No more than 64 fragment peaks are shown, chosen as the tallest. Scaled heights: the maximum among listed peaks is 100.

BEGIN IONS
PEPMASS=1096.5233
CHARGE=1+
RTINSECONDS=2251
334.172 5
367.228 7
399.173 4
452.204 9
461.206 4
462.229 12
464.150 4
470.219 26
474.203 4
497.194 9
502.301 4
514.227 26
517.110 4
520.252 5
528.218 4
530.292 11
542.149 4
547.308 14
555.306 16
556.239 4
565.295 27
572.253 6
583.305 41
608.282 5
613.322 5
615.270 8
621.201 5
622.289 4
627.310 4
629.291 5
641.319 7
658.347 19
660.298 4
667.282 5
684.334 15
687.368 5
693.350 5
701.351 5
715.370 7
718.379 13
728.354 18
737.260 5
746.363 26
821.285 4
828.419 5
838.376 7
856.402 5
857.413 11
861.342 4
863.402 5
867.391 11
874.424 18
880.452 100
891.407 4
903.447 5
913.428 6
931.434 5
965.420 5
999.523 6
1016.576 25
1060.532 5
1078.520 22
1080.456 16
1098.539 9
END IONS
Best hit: SEPVGIYQGF
Confidence: 0.99
Modified residues: none
Theoretical neutral mass: 1095.5237 Da
Precursor error: -7.0 ppm
Intensity explained: 59%
Backbone bonds with an ion: 6 of 9
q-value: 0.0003
Ions assigned: 514.227 y4; 627.310 y5; 684.334 y6; 880.452 y8; 470.219 b5; 583.305 b6; 746.363 b7; 874.424 b8; 565.295 b6-H2O; 728.354 b7-H2O; 913.428 b9-H2O; 555.306 a6; 718.379 a7; 1078.520 parent-H2O; 334.172 int. GIY; 367.228 int. PVGI; 462.229 int. GIYQ; 530.292 int. PVGIY; 658.347 int. PVGIYQ
Likely also present: DIPELEHGW, 1+, precursor 1095.50. Ions: 399.173 y3; 528.218 y4; 867.391 y7; 891.407 b8

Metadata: This one is from Homo sapiens. Pleural effusion cells lysed; HLA class I complexes immunoprecipitated with W6/32 on Protein A resin, eluted with 10% acetic acid, filtered through a 5 kDa cutoff; Evosep One Whisper 20 SPD, timsTOF Pro 2 DDA with iRT peptides. Recorded for this sample: material: pleural effusion cells; clinical group: epithelioid malignant pleural mesothelioma; extract: HLA class I peptides (W6/32 immunoprecipitation). Measurement was carried out with no protease digestion. Run on Bruker Daltonics timsTOF series.